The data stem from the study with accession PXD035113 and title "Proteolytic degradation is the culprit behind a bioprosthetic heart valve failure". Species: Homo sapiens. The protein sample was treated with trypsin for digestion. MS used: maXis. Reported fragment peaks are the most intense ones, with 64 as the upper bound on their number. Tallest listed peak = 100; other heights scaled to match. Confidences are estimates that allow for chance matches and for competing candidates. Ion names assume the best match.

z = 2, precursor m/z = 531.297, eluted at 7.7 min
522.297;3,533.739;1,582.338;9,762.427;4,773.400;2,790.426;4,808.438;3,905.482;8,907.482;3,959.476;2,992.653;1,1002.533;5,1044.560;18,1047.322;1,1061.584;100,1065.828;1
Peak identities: 582.338: y6 | 808.438: y8 | 905.482: y9 | 790.426: b8 | 773.400: b8-NH3 | 762.427: a8 | 522.297: precursor-H2O++ | 1061.584: precursor
Peptide matches:
  RPPEPAAAPR | probable
PTMs: none; Share of listed intensity explained: 80%; Backbone bonds with an ion: 4 of 9; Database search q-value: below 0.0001; Order not shown by the fragments: P3-E4, P5-A8, P9-R10